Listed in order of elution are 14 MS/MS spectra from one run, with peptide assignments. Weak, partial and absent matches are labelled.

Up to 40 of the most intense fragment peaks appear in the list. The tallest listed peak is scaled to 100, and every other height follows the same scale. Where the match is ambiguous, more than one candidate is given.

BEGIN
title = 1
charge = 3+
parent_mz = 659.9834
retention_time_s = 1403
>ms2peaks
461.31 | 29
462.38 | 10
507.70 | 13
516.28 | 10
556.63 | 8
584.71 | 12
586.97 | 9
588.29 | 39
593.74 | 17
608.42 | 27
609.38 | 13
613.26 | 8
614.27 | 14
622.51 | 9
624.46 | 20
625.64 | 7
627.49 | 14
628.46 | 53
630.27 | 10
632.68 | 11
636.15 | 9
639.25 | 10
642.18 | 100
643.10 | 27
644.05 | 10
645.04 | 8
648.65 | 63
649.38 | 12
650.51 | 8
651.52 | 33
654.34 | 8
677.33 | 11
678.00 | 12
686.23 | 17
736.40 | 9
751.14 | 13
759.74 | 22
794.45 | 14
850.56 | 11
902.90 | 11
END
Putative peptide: [TMT6plex]-GVGGNNGGN[Deamidated]GNGGGAFSQAR (long shot); or [TMT6plex]-GVGGNN[Deamidated]GGNGNGGGAFSQAR (long shot); or [TMT6plex]-GVGGNNGGNGN[Deamidated]GGGAFSQAR (long shot)
Fragment ions, taking the likeliest candidate: y4 at 461.31, y5 at 608.42, y7 at 736.40, y9 at 850.56, b5 at 614.27, b15++ at 686.23, prec-H2O+++ at 654.34, y4 M+1 at 462.38, y5 M+1 at 609.38

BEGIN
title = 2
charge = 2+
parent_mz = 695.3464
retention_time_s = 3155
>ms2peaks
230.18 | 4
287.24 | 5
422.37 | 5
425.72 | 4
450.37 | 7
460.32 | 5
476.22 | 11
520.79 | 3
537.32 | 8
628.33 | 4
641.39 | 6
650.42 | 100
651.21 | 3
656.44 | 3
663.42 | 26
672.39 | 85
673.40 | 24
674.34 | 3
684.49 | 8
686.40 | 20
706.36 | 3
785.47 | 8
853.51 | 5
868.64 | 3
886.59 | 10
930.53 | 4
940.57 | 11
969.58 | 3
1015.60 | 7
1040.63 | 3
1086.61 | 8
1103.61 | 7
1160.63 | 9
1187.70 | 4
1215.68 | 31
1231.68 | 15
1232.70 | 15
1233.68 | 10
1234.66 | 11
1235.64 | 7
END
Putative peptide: [TMT6plex]-GYSFTTT[Formyl]AER (toss-up); or [TMT6plex]-GYSFTT[Formyl]TAER (long shot)
Fragment ions, taking the likeliest candidate: y6 at 706.36, y7 at 853.51, y8 at 940.57, y9 at 1103.61, b2 at 450.37, b3 at 537.32, b4 at 684.49, b5 at 785.47, b6 at 886.59, b7 at 1015.60, b8 at 1086.61, b9 at 1215.68, b6-H2O at 868.64, a2 at 422.37, a4 at 656.44, a9 at 1187.70, prec-H2O++ at 686.40

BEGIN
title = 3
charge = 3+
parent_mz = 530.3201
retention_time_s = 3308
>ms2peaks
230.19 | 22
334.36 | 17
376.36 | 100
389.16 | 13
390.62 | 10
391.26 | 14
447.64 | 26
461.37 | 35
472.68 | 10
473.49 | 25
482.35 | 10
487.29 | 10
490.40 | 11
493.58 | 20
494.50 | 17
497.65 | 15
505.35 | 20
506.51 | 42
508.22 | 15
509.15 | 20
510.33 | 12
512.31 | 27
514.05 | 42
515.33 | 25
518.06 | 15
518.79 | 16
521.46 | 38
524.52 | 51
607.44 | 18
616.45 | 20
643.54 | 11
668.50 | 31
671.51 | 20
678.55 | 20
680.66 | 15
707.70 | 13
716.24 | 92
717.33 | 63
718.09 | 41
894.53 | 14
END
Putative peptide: [TMT6plex]-IRPVPEYQ[Deamidated]K[TMT6plex] (near certain)
Chemical formula: C68[13C]8H123N15[15N]2O19; Theoretical neutral mass: 1587.9390 Da
Fragment ions: y1 at 376.36, y2 at 505.35, y3 at 668.50, y5 at 894.53, y6++ at 497.65, b6++ at 461.37, b8++ at 607.44, y2-H2O at 487.29, b2-NH3 at 482.35, prec-H2O+++ at 524.52

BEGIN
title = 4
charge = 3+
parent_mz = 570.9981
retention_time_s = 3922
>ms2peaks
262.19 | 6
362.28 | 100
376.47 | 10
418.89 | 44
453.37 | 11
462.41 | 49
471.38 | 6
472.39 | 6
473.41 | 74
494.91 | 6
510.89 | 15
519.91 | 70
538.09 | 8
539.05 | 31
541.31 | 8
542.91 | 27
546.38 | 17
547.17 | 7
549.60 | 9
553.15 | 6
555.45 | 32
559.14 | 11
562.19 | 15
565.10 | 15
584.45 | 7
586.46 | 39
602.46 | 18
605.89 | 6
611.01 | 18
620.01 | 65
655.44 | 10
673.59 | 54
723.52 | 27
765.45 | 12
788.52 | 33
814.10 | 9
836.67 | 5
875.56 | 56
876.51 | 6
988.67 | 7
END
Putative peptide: [TMT6plex]-GISVHISN[Deamidated]AEPK[TMT6plex] (near certain)
Chemical formula: C70[13C]8H129N17[15N]2O23; Theoretical neutral mass: 1709.9718 Da
Fragment ions: y1 at 376.47, y2 at 473.41, y3 at 602.46, y4 at 673.59, y5 at 788.52, y6 at 875.56, y7 at 988.67, y7++ at 494.91, b4 at 586.46, b5 at 723.52, b5++ at 362.28, b6 at 836.67, b6++ at 418.89, b7++ at 462.41, b8++ at 519.91, b9++ at 555.45, b10++ at 620.01, y3-H2O at 584.45, y4-H2O at 655.44, b7-H2O++ at 453.37, b8-H2O++ at 510.89, b9-H2O++ at 546.38, b10-H2O++ at 611.01, prec-H2O+++ at 565.10, y6 M+1 at 876.51

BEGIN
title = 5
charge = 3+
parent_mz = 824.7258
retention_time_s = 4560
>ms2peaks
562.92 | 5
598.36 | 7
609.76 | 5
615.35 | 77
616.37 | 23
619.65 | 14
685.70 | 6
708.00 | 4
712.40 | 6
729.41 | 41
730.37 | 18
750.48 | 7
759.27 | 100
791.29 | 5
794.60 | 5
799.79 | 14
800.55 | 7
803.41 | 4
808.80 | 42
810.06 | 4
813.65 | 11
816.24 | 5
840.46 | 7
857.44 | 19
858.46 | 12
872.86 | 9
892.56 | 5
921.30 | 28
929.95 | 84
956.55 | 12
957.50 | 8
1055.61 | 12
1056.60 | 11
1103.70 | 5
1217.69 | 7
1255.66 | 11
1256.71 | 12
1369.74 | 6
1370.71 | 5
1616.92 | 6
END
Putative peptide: [TMT6plex]-QDSSTGSYSINFVQNPNNN[Deamidated]R (toss-up); or [TMT6plex]-QDSSTGSYSINFVQNPN[Deamidated]NNR (long shot); or [TMT6plex]-QDSSTGSYSINFVQNPNN[Deamidated]NR (long shot)
Fragment ions, taking the likeliest candidate: y5 at 615.35, y6 at 729.41, y7 at 857.44, y8 at 956.55, y9 at 1103.70, y10 at 1217.69, y13++ at 791.29, b7 at 892.56, b8 at 1055.61, b10 at 1255.66, b11 at 1369.74, b12++ at 759.27, b13++ at 808.80, b14++ at 872.86, y5-NH3 at 598.36, y6-NH3 at 712.40, y7-NH3 at 840.46, b10-H2O++ at 619.65, y5 M+1 at 616.37, y6 M+1 at 730.37, y7 M+1 at 858.46, y8 M+1 at 957.50, b11 M+1 at 1370.71

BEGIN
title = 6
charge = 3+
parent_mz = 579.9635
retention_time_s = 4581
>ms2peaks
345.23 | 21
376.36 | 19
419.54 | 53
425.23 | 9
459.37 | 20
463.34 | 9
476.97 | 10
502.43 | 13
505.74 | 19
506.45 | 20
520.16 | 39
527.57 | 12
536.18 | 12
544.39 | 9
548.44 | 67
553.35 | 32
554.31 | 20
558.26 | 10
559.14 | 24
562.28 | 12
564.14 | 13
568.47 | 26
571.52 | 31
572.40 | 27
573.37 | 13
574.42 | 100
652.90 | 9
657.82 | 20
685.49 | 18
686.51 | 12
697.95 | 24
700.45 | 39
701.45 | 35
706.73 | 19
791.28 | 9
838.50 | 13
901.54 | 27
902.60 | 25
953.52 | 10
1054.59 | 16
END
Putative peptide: [TMT6plex]-N[Deamidated]NILTDHFQYSR (likely); or [TMT6plex]-NN[Deamidated]ILTDHFQYSR (long shot)
Fragment ions, taking the likeliest candidate: y3 at 425.23, y4 at 553.35, y5 at 700.45, y6++ at 419.54, y7++ at 476.97, y8++ at 527.57, b1 at 345.23, b2 at 459.37, b4 at 685.49, b6 at 901.54, b7++ at 520.16, a3 at 544.39, prec-H2O+++ at 574.42

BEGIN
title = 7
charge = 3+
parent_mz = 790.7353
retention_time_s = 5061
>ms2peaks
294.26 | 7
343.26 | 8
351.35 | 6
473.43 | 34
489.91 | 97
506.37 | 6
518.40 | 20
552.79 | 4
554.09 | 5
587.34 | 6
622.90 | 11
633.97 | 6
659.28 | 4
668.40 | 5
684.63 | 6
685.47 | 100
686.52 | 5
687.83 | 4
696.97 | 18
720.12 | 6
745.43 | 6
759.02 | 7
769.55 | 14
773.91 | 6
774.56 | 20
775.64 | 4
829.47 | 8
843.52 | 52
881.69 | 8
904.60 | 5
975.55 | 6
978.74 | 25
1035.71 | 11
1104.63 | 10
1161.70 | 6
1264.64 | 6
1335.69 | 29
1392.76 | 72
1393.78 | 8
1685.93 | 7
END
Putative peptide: [TMT6plex]-VTDTQ[Deamidated]EAEC[Carbamidomethyl]AGPPVPDPK[TMT6plex] (very likely)
Chemical formula: C96[13C]8H166N22[15N]2O36S; Theoretical neutral mass: 2369.1826 Da
Fragment ions: y2 at 473.43, y4 at 685.47, y4++ at 343.26, y6 at 881.69, y7 at 978.74, y7++ at 489.91, y8 at 1035.71, y8++ at 518.40, y9++ at 554.09, y10++ at 633.97, b6 at 904.60, b7 at 975.55, b8 at 1104.63, b9 at 1264.64, b10 at 1335.69, b11 at 1392.76, b11++ at 696.97, b12++ at 745.43, b14 at 1685.93, b14++ at 843.52, b11-H2O++ at 687.83, y4 M+1 at 686.52, b11 M+1 at 1393.78

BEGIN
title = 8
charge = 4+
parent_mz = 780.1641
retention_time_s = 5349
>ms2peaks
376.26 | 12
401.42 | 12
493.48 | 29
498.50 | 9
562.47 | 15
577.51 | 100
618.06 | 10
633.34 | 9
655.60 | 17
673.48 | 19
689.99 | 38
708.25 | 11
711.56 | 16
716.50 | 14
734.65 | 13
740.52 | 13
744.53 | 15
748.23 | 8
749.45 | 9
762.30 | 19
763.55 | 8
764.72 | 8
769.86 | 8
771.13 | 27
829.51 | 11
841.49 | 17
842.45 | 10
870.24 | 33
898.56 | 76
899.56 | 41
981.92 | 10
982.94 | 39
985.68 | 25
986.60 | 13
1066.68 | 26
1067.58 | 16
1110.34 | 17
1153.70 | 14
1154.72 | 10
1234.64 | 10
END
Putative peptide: [TMT6plex]-SVEQPQPPPPPPEEPGAPAPSPAAADK[TMT6plex] with an M+1 precursor (very likely)
Chemical formula: C134[13C]8H220N32[15N]2O44; Theoretical neutral mass: 3115.6232 Da
Fragment ions: y1 at 376.26, y3 at 562.47, y4 at 633.34, y6++ at 401.42, y8 at 985.68, y8++ at 493.48, y10 at 1153.70, y10++ at 577.51, y13++ at 689.99, y21++ at 1110.34, b4 at 673.48, b6 at 898.56, b7++ at 498.50, b14++ at 870.24, b17++ at 982.94, b19++ at 1066.68, b6 M+1 at 899.56, y8 M+1 at 986.60, y10 M+1 at 1154.72

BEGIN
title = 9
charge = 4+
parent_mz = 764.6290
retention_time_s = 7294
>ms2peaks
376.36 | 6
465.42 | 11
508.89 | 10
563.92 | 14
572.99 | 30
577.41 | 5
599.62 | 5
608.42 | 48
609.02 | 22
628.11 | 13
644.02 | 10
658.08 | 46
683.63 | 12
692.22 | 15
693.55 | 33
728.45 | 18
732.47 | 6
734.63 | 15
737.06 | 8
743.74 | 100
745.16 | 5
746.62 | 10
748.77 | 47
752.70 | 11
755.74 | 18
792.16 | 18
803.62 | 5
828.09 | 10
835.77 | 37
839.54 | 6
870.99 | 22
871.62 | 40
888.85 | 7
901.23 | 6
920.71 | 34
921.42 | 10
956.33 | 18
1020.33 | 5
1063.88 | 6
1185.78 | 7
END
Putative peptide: [TMT6plex]-QTMSHDSQAVASSLQSC[Carbamidomethyl]FSHLM[Oxidation]K[TMT6plex] with an M+1 precursor (near certain)
Chemical formula: C122[13C]8H210N34[15N]2O42S3; Theoretical neutral mass: 3053.4775 Da
Fragment ions: y1 at 376.36, y8++ at 628.11, y9++ at 692.22, y10++ at 748.77, y11++ at 792.16, y12++ at 835.77, y13++ at 870.99, y14++ at 920.71, y15++ at 956.33, y16++ at 1020.33, y17++ at 1063.88, b6++ at 465.42, b7++ at 508.89, b8++ at 572.99, b9++ at 608.42, b10++ at 658.08, b11++ at 693.55, b12++ at 737.06, b15++ at 901.23, b14-H2O++ at 828.09

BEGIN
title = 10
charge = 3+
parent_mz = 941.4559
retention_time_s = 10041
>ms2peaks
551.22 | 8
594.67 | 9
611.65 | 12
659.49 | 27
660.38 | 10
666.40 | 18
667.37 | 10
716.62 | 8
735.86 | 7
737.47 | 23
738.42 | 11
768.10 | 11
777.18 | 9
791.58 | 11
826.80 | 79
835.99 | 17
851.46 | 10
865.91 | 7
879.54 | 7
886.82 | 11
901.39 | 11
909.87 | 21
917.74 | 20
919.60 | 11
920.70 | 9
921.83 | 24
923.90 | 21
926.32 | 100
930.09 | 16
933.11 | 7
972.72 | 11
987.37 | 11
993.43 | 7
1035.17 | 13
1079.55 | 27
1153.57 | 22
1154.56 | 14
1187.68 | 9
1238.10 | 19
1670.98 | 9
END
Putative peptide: [TMT6plex]-SQTLPTSNYFTTVSESLADDSSSR (toss-up)
Fragment ions: y5 at 551.22, y6 at 666.40, y7 at 737.47, y11 at 1153.57, b4 at 659.49, b9++ at 611.65, b11++ at 735.86, b16++ at 987.37, b18++ at 1079.55, y9-H2O at 919.60, b12-H2O++ at 777.18, b13-H2O++ at 826.80, b4 M+1 at 660.38, y6 M+1 at 667.37, y7 M+1 at 738.42, y11 M+1 at 1154.56

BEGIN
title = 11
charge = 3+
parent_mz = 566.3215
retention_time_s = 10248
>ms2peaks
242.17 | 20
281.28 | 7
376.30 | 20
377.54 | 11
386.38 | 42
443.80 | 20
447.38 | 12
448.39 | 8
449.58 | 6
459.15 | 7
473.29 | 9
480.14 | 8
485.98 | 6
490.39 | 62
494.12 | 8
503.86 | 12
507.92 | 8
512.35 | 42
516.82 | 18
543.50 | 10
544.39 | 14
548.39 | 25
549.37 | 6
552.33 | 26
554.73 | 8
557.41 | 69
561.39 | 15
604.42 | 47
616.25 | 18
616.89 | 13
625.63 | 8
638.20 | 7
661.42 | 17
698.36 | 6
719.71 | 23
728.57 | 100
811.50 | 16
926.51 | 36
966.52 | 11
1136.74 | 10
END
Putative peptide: LQPPDFIDPLANK[TMT6plex] (near certain)
Chemical formula: C76[13C]4H126N17[15N]O22; Theoretical neutral mass: 1695.9399 Da
Fragment ions: y1 at 376.30, y2 at 490.39, y3 at 561.39, y3++ at 281.28, y5++ at 386.38, y6++ at 443.80, y11++ at 728.57, b2 at 242.17, b6 at 698.36, b7 at 811.50, b8 at 926.51, b9++ at 512.35, b10 at 1136.74, b11++ at 604.42, b12++ at 661.42, y2-NH3 at 473.29, y3-NH3 at 544.39

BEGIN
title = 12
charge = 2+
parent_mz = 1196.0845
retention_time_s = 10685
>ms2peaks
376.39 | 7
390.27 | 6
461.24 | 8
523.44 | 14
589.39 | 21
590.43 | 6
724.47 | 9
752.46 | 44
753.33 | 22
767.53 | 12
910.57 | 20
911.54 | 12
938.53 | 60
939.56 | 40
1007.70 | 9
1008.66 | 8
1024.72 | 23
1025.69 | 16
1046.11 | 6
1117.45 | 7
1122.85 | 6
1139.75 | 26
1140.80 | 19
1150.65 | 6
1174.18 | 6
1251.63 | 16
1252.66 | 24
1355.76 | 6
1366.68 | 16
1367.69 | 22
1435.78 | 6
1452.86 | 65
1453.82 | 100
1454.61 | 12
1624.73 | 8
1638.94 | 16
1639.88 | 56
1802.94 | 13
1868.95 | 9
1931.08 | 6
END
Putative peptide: [TMT6plex]-C[Carbamidomethyl]AQYWPTDDQEMLFK[TMT6plex] with an M+1 precursor (very likely)
Chemical formula: C102[13C]8H162N22[15N]2O31S2; Theoretical neutral mass: 2389.1488 Da
Fragment ions: y1 at 376.39, y2 at 523.44, y4 at 767.53, y6 at 1024.72, y7 at 1139.75, y9 at 1355.76, y10 at 1452.86, y11 at 1638.94, b1 at 390.27, b2 at 461.24, b3 at 589.39, b4 at 752.46, b5 at 938.53, b8 at 1251.63, b9 at 1366.68, y7-NH3 at 1122.85, y10-NH3 at 1435.78, a4 at 724.47, a5 at 910.57, y6-NH3 or a6 at 1007.70, b3 M+1 at 590.43, b4 M+1 at 753.33, b5 M+1 at 939.56, y6 M+1 at 1025.69, y7 M+1 at 1140.80

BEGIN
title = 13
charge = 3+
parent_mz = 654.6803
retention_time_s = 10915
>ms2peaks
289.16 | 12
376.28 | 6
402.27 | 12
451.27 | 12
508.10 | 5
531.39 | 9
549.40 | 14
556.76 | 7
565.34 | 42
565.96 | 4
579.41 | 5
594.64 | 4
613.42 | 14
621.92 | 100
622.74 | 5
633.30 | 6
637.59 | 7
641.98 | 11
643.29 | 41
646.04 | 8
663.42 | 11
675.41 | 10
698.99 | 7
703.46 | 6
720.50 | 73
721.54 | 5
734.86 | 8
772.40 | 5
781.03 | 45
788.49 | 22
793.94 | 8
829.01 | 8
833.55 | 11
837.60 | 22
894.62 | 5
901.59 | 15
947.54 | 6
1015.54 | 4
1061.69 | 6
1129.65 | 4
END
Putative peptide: [TMT6plex]-N[Deamidated]NSELLNNLGNFINR (likely); or [TMT6plex]-NN[Deamidated]SELLNNLGNFINR (long shot)
Fragment ions, taking the likeliest candidate: y2 at 289.16, y3 at 402.27, y4 at 549.40, y5 at 663.42, y6 at 720.50, y7 at 833.55, y8 at 947.54, y9 at 1061.69, b4 at 675.41, b5 at 788.49, b6 at 901.59, b7 at 1015.54, b8 at 1129.65, b8++ at 565.34, b9++ at 621.92, b12++ at 781.03, b13++ at 837.60, b14++ at 894.62, y6-NH3 at 703.46, y9++ or y4-H2O at 531.39, y6 M+1 at 721.54

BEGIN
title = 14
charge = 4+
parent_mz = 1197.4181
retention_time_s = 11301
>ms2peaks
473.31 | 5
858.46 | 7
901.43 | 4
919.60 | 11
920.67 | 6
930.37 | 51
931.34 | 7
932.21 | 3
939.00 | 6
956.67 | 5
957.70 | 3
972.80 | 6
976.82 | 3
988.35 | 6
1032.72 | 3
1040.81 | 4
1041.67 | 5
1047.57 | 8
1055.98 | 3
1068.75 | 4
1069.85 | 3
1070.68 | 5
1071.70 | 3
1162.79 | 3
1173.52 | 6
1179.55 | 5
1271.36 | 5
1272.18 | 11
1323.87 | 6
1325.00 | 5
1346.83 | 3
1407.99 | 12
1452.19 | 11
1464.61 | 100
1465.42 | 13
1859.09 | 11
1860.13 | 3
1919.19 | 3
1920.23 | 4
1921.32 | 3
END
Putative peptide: [TMT6plex]-VNLSQDLEHQLQNIIQELNLEILPPPEDPSVPVALNIGK[TMT6plex] with an M+1 precursor (toss-up)
Fragment ions: y8 at 1040.81, y11 at 1323.87, y16 at 1859.09, y16++ at 930.37, b15++ at 988.35, b18++ at 1173.52, b22++ at 1407.99, b23++ at 1464.61, y11 M+1 at 1325.00, y16 M+1 at 1860.13

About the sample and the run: Sampled organism(s): Homo sapiens. Enzymatic digestion was performed using trypsin. Fragmentation: CID; instrument: Orbitrap Fusion Lumos. Expect fragment mass errors of up to 0.5 m/z.